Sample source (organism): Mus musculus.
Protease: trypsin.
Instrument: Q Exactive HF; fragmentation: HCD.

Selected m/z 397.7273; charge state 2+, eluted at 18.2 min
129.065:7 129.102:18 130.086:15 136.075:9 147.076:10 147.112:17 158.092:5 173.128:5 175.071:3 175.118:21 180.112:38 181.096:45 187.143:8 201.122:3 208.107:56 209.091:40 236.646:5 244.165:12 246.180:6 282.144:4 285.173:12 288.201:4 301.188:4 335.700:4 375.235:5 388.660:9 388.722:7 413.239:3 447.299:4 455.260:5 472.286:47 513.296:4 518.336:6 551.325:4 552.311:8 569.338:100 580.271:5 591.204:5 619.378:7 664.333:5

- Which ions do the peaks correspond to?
  175.118 is y1 +R; 288.201 is y2 +I; 375.235 is y3 +S; 472.286 is y4 +P; 236.646 is y4++; 569.338 is y5 +P; 285.173 is y5++; 158.092 is y1-NH3; 455.260 is y4-NH3; 551.325 is y5-H2O; 552.311 is y5-NH3; 208.107 is b2-H2O; 209.091 is b2-NH3; 388.722 is parent-H2O++; 173.128 is internal SI-CO; 201.122 is internal SI; 282.144 is internal PPS

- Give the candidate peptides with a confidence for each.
  QPPPSIR
How sure: almost certain, 99%

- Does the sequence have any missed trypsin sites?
  Missed sites: 0.

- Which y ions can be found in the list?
  y1, y2, y3, y4 and y5.

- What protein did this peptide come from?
  Protein PRRC2C (Prrc2c, Q3TLH4), residues 1905 to 1911.